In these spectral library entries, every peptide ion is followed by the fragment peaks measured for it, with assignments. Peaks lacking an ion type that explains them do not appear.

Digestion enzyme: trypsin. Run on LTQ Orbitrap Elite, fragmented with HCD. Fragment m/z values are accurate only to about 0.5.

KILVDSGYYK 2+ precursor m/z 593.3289
[129.14, 683] "y1-H2O"
[136.02, 43] "imm Y"
[147.01, 168] "y1"
[225.15, 76] "b2-NH3"
[242.10, 54] "b2"
[310.21, 56] "y2"
[327.13, 46] "a3"
[337.28, 51] "b3-H2O"
[355.12, 999] "b3"
[356.23, 57] "b3 isotope"
[426.29, 51] "a4"
[530.32, 50] "y4"
[584.50, 648] "prec-H2O++"
[617.41, 51] "y5"
[732.26, 102] "y6"
[733.27, 55] "y6 isotope"
[831.45, 184] "y7"
[832.51, 77] "y7 isotope"
[944.50, 425] "y8"
[945.51, 180] "y8 isotope"
[1057.64, 216] "y9"
[1058.52, 97] "y9 isotope"
Confidence: secure

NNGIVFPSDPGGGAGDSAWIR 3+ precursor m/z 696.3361
[175.13, 103] "y1"
[212.16, 101] "b2-NH3"
[229.12, 232] "b2"
[269.15, 82] "b3-NH3"
[286.16, 282] "b3"
[288.26, 57] "y2"
[382.18, 67] "b4-NH3"
[399.22, 208] "b4"
[474.30, 112] "y3"
[481.27, 85] "b5-NH3"
[498.28, 124] "b5"
[512.31, 86] "b10-H2O++"
[545.32, 88] "y4"
[572.52, 999] "y12++"
[617.34, 59] "a6"
[628.37, 129] "b6-NH3"
[630.14, 112] "y13++"
[632.40, 272] "y5"
[633.41, 109] "y5 isotope"
[645.43, 123] "b6"
[646.35, 69] "b6 isotope"
[722.07, 520] "y15++"
[747.47, 85] "y6"
[786.41, 81] "y7-H2O or y16-H2O++"
[795.70, 291] "y16++"
[804.45, 439] "y7"
[805.43, 219] "y7 isotope"
[875.42, 101] "y8"
[876.48, 69] "y8 isotope"
[932.55, 156] "y9"
[933.51, 76] "y9 isotope"
[944.49, 66] "b9"
[989.56, 110] "y10"
[1046.63, 194] "y11"
[1047.55, 162] "y11 isotope"
[1143.61, 257] "y12"
[1144.62, 218] "y12 isotope"
Confidence: secure

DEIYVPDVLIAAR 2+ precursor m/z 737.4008
[136.07, 51] "imm Y"
[175.13, 25] "y1"
[217.05, 83] "a2"
[245.09, 381] "b2"
[299.14, 28] "y3-H2O"
[317.18, 31] "y3"
[330.20, 32] "a3"
[340.32, 24] "b3-H2O"
[358.20, 217] "b3"
[359.23, 19] "b3 isotope"
[412.27, 31] "y4-H2O"
[428.00, 53] "y8++"
[430.36, 16] "y4"
[477.26, 25] "y9++"
[493.20, 65] "a4"
[521.24, 118] "b4"
[522.20, 31] "b4 isotope"
[543.28, 41] "y5"
[544.26, 15] "y5 isotope"
[592.33, 46] "a5"
[620.34, 28] "b5"
[642.47, 152] "y6"
[643.41, 33] "y6 isotope"
[757.45, 33] "y7"
[854.57, 999] "y8"
[855.57, 324] "y8 isotope"
[953.62, 230] "y9"
[954.61, 76] "y9 isotope"
[1116.75, 286] "y10"
[1117.66, 118] "y10 isotope"
[1229.71, 22] "y11"
Confidence: secure

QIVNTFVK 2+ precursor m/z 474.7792
[101.07, 36] "a1"
[120.11, 106] "imm F"
[129.09, 154] "y1-H2O"
[147.15, 219] "y1"
[214.13, 278] "a2"
[224.12, 81] "b2-H2O"
[242.18, 70] "b2"
[246.22, 112] "y2"
[323.18, 24] "b3-H2O"
[393.28, 90] "y3"
[466.01, 999] "prec-H2O++"
[494.33, 122] "y4"
[495.26, 30] "y4 isotope"
[538.32, 95] "b5-H2O"
[590.43, 32] "y5-H2O"
[591.34, 116] "y5-NH3"
[608.40, 355] "y5"
[609.39, 99] "y5 isotope"
[685.46, 85] "b6-H2O"
[707.45, 442] "y6"
[708.48, 139] "y6 isotope"
[784.45, 64] "b7-H2O"
[820.50, 23] "y7"
Confidence: secure